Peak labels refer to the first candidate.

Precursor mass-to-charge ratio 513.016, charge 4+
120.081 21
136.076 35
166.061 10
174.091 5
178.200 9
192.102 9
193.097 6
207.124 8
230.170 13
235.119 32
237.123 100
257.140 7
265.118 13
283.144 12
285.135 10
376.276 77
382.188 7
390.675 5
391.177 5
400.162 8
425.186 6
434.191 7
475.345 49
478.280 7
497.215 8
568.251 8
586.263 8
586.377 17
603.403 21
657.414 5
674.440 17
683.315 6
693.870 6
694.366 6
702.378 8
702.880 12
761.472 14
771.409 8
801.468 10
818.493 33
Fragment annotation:
y1	376.276
y2	475.345
y3	603.403
y4	674.440
y5	761.472
y6	818.493
y7²⁺	478.280
y11²⁺	702.378
b2	265.118
y3-NH3	586.377
y4-NH3	657.414
y6-NH3	801.468
y11-NH3²⁺	693.870
a2	237.123
int(PH-CO)	207.124
int(PH)	235.119
int(HF-CO)	257.140
int(HF)	285.135
int(FPH)	382.188
int(HFD)	400.162
int(PHFD)	497.215
int(PHFDVS)	683.315
F immonium	120.081
Y immonium	136.076
tag ion	230.170
y11-NH3²⁺ isotope	694.366
y11²⁺ isotope	702.880
Rank 1: TYFPHFDVSHGSAQVK[TMT6plex]
Confidence in the match: secure
PTMs: a TMT 6/10/11-plex tag on K16; Chemical formula: C92[13C]4H138N23[15N]O26; Theoretical neutral mass: 2048.0319 Da; Intensity explained: 85%; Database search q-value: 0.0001

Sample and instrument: Sampled organism(s): Mus musculus. Conditions of this sample: run type: fraction series; material: liver; genotype: Hlcs floxed; time: 24 h fasted; tmt mix: eGFP-injected control and iCre-injected Hlcs liver knockout; fraction: 10. Proteins were cut into peptides with trypsin. Spectra were acquired by HCD fragmentation; the instrument was Orbitrap Fusion Lumos.